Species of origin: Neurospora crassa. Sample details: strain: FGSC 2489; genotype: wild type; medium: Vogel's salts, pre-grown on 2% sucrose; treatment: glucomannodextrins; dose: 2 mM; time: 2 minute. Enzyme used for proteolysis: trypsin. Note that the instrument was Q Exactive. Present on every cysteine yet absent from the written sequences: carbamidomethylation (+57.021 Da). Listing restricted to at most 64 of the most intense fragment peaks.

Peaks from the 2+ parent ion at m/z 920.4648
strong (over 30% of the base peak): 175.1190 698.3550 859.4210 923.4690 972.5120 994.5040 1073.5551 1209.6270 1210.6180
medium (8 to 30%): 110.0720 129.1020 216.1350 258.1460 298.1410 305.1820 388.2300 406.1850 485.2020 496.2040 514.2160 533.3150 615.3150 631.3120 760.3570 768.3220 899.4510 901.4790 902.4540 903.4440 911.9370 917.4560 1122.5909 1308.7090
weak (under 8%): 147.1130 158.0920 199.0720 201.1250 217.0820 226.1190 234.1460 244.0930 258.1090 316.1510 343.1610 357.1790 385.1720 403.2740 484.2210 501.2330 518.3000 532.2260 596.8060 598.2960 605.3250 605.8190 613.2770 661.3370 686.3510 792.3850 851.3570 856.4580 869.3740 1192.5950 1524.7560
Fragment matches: y1 +R 175.1190, y7 698.3550, y9 +PQ 923.4690, y10 +A 994.5040, y11 +K 1122.5909, y12 +S 1209.6270, y12++ 605.3250, y13 +V 1308.7090, y15 +TD 1524.7560, b2 +ES 217.0820, b3 +V 316.1510, b5 +TD 532.2260, b9 917.4560, y1-NH3 158.0920, y12-NH3 1192.5950, y12-NH3++ 596.8060, b2-H2O 199.0720, b3-H2O 298.1410, b5-H2O 514.2160, b6-H2O 613.2770, b9-H2O 899.4510, precursor-NH3++ 911.9370, int VT 201.1250, int SK 216.1350, int PQ 226.1190
Peptide call: ESVTDVSKAPQPGPQSGR
Reliability: 99%
Molecular formula: C76H126N24O29
Precursor mass error: +1.5 ppm
Matched intensity: 44%
Bond coverage: 9 of 17
Species: Neurospora crassa
Residues the ladder does not order: E1-S2, T4-D5, P10-Q11, P12-G17